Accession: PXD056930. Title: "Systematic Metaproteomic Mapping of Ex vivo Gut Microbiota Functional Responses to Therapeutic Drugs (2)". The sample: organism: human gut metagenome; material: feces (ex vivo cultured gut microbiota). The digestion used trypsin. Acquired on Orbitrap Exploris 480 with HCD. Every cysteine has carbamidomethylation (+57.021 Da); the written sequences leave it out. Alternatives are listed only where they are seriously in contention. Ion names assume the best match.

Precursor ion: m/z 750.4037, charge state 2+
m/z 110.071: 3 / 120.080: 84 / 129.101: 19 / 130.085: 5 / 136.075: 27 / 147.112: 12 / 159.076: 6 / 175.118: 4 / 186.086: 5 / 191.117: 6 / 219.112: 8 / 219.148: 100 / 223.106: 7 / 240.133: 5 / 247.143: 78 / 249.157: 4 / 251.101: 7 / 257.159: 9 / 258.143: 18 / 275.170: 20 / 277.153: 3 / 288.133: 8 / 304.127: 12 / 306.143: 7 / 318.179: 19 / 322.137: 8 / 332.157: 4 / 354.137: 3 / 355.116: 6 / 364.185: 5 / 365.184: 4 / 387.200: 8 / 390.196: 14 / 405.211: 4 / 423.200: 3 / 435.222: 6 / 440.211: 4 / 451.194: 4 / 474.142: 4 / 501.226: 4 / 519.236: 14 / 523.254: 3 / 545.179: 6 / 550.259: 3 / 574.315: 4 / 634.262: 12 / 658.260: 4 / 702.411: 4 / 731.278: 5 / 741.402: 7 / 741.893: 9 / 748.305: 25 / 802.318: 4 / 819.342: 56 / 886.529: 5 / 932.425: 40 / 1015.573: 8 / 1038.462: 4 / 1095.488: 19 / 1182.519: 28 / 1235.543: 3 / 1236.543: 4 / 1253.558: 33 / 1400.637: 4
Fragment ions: 129.101 y1-H2O, 130.085 y1-NH3, 147.112 y1, 186.086 b2, 257.159 y2-H2O, 258.143 y2-NH3, 275.170 y2, 354.137 b4-H2O, 574.315 y5, 702.411 y6, 741.402 precursor-H2O(2+), 741.893 precursor-NH3(2+), 886.529 y8, 1015.573 y9
First choice: QGADIEALKAEVQK, strong, 90%
Modified residues: none; Calculated monoisotopic mass: 1498.7991 Da; Bonds covered: 7 of 13; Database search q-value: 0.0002; Measured neutral mass: 1498.793 Da